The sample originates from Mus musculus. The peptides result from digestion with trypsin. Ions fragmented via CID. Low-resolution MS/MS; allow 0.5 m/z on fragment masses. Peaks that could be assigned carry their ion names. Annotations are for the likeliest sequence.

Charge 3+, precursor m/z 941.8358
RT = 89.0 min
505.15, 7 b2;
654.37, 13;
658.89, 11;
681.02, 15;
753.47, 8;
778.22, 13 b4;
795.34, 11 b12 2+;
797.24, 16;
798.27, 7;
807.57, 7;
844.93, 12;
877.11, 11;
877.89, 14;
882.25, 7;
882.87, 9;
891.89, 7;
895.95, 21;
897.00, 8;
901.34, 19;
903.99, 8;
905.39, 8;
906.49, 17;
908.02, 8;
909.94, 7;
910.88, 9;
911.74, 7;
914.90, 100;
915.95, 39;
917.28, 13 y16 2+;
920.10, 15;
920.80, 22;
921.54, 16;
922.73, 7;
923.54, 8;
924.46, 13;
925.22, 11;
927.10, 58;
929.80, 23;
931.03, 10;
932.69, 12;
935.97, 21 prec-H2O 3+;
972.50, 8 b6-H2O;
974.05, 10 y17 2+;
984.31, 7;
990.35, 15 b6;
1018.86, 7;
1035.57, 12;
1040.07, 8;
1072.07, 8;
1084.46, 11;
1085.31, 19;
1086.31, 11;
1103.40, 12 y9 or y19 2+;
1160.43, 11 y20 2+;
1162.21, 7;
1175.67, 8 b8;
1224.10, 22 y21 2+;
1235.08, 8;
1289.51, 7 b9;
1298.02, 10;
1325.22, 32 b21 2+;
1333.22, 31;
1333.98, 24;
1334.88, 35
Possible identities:
* [+229.1629]-FQLC[+57.0215]VLGQNAQTMAYNITPLRR (0.90)
Elemental formula: C121[13C]4H204N35[15N]O34S2
Precursor mass error: -1.1 ppm
Explained intensity: 19%
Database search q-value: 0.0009
Protein: Cold shock domain-containing protein E1 (Csde1, Q91W50)
Position in protein: 654-675
Observed mass: 2822.486 Da
Stretches of unproven order: L3-C4, G7-Q8, A10-T12, M13-R21